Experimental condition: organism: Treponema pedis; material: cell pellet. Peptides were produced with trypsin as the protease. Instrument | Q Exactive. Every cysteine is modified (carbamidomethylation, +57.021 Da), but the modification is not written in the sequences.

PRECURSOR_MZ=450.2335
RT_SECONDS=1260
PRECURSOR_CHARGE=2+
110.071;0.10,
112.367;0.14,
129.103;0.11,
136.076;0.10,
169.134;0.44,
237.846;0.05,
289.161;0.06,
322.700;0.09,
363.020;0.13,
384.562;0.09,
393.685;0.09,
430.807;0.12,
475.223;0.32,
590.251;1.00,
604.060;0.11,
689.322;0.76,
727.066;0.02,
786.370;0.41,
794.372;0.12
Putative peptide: IPVDGENR [99%]
Calculated mass: 898.4508 Da; Precursor mass error: +1.8 ppm; Cleavages seen: 5 of 7; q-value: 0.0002; Residues whose order the peaks leave open: G5-E6, N7-R8
Interpreted peaks:
289.161,y(2)
393.685,y(7)²⁺
475.223,y(4)
590.251,y(5)
689.322,y(6)
786.370,y(7)